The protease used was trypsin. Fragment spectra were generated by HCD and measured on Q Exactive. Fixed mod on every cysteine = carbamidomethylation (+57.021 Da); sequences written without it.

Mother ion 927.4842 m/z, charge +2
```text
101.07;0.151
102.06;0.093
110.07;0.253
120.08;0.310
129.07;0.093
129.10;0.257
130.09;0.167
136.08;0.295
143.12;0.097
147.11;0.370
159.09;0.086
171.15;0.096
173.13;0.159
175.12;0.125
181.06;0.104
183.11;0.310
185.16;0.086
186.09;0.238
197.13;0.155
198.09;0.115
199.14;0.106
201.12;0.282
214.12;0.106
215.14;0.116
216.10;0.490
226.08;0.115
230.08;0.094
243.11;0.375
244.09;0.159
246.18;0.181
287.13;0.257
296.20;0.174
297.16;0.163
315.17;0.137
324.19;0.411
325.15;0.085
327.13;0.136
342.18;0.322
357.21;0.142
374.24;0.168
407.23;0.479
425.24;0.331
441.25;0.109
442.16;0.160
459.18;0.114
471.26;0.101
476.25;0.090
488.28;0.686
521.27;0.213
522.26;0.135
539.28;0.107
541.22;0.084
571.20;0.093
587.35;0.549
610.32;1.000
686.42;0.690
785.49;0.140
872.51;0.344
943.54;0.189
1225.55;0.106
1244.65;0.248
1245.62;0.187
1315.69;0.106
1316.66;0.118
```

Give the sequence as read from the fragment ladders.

Neutral mass 1852.954 Da (precursor m/z 927.4842, 2+).

y ions, from the C-terminus, starting at water plus a proton (19.018):
y1 147.11: +128.09 = K
y2 246.18: +99.07 = V
y3 374.24: +128.06 = Q
y4 488.28: +114.04 = N
y5 587.35: +99.07 = V
y6 686.42: +99.07 = V
y7 785.49: +99.07 = V
y8 872.51: +87.02 = S
y9 943.54: +71.03 = A
y ion 1244.65: +301.11 = maybe D + W; order not shown
y ion 1315.69: +71.04 = A
The whole peptide (MH+) lies 538.27 above the last y ion, matching a gap (residues unknown)

The b ions, taken from the N-terminus, build up from a proton (1.007):
b ion 324.19: +323.18 = a gap (residues unknown)
b ion 425.24: +101.05 = T
b ion 539.28: +114.04 = N
b ion 610.32: +71.04 = A

That gives (323.18 Da)TNA(301.11 Da)ASVVVNQVK; these steps do not settle the rest.

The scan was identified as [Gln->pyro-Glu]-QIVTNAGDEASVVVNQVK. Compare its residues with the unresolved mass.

Gap 323.18 -> [Gln->pyro-Glu]-QIV (323.185)
Gap 301.11 -> GDE (301.091)
Total: 1852.953 Da calculated, 1852.954 Da from the precursor.

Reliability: 0.99
Assignments:
147.11: y1 +K
246.18: y2 +V
374.24: y3 +Q
488.28: y4 +N
587.35: y5 +V
686.42: y6 +V
785.49: y7 +V
872.51: y8 +S
943.54: y9 +A
1244.65: y12 +GDE
1315.69: y13 +A
324.19: b3 +[Gln->pyro-Glu]-QIV
425.24: b4 +T
539.28: b5 +N
610.32: b6 +A
129.10: y1-H2O
130.09: y1-NH3
357.21: y3-NH3
471.26: y4-NH3
407.23: b4-H2O
521.27: b5-H2O
197.13: a2
296.20: a3
129.07: internal AG
171.15: internal VV-CO
173.13: internal VT-CO
183.11: internal VT-H2O
186.09: internal NA
198.09: internal TN-H2O
199.14: internal VV
201.12: internal VT
214.12: internal VN
216.10: internal TN
243.11: internal NQ
244.09: internal AGD
287.13: internal TNA
297.16: internal VTN-H2O
315.17: internal VTN
342.18: internal VNQ
441.25: internal VVNQ
101.07: immonium Q
102.06: immonium E